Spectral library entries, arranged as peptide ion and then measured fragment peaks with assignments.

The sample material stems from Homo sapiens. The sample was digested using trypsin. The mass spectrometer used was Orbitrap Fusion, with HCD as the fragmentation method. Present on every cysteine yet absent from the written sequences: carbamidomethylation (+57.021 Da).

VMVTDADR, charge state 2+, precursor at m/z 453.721
120.081	40	?
129.102	116	?
130.050	20	?
136.075	21	?
155.095	23	?
155.118	578	?
157.061	22	?
158.092	35	y1-NH3
159.077	19	internal DA-CO
173.129	30	internal VT-CO
175.119	406	y1
183.113	20	internal VT-H2O
187.072	39	internal DA
201.123	43	internal VT
203.121	738	a2
212.104	23	?
215.140	20	?
217.083	28	internal TD
231.116	230	b2
241.129	22	?
249.098	21	?
257.161	29	?
269.124	35	?
273.119	53	y2-NH3
274.187	29	?
290.146	37	y2
298.139	26	internal VTD-H2O
316.150	21	internal VTD
343.164	26	?
344.157	49	y3-NH3
361.183	401	y3
369.226	88	?
382.730	36	?
385.221	27	?
395.739	31	?
400.257	25	?
402.246	88	?
403.144	31	internal TDAD
404.743	364	?
413.749	115	?
428.249	33	?
440.269	99	?
456.250	22	?
459.186	37	y4-NH3
476.209	141	y4
500.240	24	?
517.276	97	?
533.236	33	?
535.228	52	?
551.333	32	?
560.237	45	y5-NH3
577.259	631	y5
582.331	23	?
604.308	94	?
610.339	23	?
642.397	35	?
655.310	22	?
658.317	79	y6-H2O
659.307	32	y6-NH3
676.327	999	y6
691.337	136	?
770.451	46	?
802.372	31	?
807.369	308	y7
Confidence: 99%

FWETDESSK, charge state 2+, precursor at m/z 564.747
120.081	516	Imm-F
129.102	209	y1-H2O
130.086	99	y1-NH3
147.113	116	y1
151.741	47	?
157.098	85	?
159.091	147	Imm-W
170.059	67	?
175.086	640	?
175.118	121	?
185.164	232	?
187.087	79	?
215.402	58	?
219.912	61	?
231.123	94	?
266.157	94	?
303.406	84	?
306.161	380	a2
321.177	162	y3
334.155	236	b2
363.214	92	?
384.083	67	?
434.253	137	?
450.219	80	y4
470.263	393	?
604.312	115	?
666.297	440	y6
703.758	79	?
727.400	86	?
731.429	68	?
777.329	266	y7-H2O
795.335	999	y7
814.439	162	?
895.456	175	?
915.484	207	?
916.476	99	?
981.424	216	y8
1063.574	100	?
Confidence: 99%

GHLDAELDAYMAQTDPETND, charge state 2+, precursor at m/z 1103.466
120.080	36	?
123.329	39	?
131.430	32	?
136.074	41	Imm-Y
140.347	31	?
195.088	44	b2
199.109	47	internal PE-CO
216.098	55	internal TN
216.859	42	?
227.103	167	internal PE
231.059	37	y2-NH3
238.725	41	?
244.650	37	?
282.143	47	?
308.170	52	b3
328.150	113	internal PET
332.107	68	y3-NH3
349.133	131	y3
425.169	54	?
436.665	44	?
443.179	86	internal TDPE
494.231	58	b5
516.230	47	?
540.186	59	?
547.206	43	?
557.220	169	y5-H2O
558.210	266	y5-NH3
575.233	604	y5
608.729	46	?
623.280	183	b6
660.317	60	?
690.257	87	y6
716.372	47	?
736.364	115	b7
757.372	999	?
830.487	51	?
833.375	51	b8-H2O
845.390	58	?
851.391	174	b8
904.447	326	?
922.427	255	b9
1057.496	70	a10
1068.497	60	?
1085.496	280	b10
1216.536	143	b11
1287.552	108	b12
1631.716	68	b15
1632.689	59	?
Confidence: 99%